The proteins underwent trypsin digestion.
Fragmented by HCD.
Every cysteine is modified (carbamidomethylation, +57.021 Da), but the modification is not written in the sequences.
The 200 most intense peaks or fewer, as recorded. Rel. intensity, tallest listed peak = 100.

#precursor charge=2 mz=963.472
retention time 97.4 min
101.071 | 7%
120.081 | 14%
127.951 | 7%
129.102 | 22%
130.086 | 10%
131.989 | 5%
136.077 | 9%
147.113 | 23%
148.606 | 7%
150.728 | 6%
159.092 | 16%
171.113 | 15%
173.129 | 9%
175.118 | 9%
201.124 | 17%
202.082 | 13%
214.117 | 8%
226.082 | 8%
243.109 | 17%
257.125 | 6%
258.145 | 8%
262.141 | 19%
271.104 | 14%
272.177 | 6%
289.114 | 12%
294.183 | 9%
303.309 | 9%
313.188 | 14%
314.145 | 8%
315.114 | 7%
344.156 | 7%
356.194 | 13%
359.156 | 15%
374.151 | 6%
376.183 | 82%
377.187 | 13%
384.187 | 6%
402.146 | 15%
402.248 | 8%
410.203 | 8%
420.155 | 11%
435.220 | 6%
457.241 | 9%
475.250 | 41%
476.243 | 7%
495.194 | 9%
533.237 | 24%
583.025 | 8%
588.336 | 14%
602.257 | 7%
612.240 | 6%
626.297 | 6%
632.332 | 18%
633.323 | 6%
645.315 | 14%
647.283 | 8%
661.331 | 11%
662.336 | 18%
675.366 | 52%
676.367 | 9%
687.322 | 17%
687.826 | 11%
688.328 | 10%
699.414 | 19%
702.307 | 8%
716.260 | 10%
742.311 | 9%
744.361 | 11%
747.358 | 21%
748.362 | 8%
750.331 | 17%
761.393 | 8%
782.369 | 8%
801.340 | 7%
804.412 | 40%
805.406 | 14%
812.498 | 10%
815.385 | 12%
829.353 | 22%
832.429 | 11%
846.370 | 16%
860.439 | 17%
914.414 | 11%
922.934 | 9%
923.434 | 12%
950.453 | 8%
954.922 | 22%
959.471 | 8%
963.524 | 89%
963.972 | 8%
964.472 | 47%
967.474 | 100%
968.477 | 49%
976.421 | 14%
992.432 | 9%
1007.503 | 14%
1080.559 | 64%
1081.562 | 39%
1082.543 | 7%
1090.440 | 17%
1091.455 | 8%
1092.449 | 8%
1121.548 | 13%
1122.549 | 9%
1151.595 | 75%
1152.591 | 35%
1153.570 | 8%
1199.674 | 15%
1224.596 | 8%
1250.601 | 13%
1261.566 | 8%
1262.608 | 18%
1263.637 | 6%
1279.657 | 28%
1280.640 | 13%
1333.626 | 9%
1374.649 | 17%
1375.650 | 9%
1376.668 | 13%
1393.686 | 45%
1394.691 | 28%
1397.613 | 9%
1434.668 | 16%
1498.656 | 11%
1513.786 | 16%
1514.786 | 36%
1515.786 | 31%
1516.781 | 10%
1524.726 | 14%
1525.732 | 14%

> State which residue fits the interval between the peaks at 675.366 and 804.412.
The gap comes to 129.046. The residue that fits is glutamate (E), residue mass 129.043.

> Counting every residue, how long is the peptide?
It contains 18 residues.

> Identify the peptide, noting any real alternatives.
- ISGGSMNQALYESLVNDK (0.99)

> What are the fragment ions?
y_8	967.474
y_3	376.183
y_10	1151.595
y_9	1080.559
y_6	675.366
y_8 iso1	968.477
y_12	1393.686
y_4	475.250
y_7	804.412
y_9 iso1	1081.562
y_10 iso1	1152.591
y_11	1279.657
y_12 iso1	1394.691
b_6	533.237
y_1	147.113
y_1-H2O	129.102
b_9-NH3	829.353
y_2	262.141
internal NQ	243.109
b_2	201.124
b_9	846.370
b_14-NH3	1434.668
y_3-NH3	359.156
y_5	588.336
y_13 iso1	1525.732
internal QAL	313.188
y_13	1524.726
internal SGG	202.082
y_12-NH3	1376.668
y_3 iso1	377.187
internal SGGS	289.114
y_1-NH3	130.086
y_6 iso1	676.367
a_2	173.129
imm Y	136.077
y_4-H2O	457.241
b_7	647.283
y_8-NH3	950.453
b_3	258.145
internal NQA	314.145
internal VN	214.117
b_10	959.471
imm Q	101.071
b_5-H2O	384.187
internal MNQ	374.151

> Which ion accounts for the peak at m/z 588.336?
The identity of the m/z 588.336 peak is y_5: the last 5 residues (LVNDK), charge 1+.

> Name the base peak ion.
m/z 967.474 is assigned as y_8, that is, the last 8 residues (YESLVNDK), charge 1+.

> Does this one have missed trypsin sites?
No missed sites.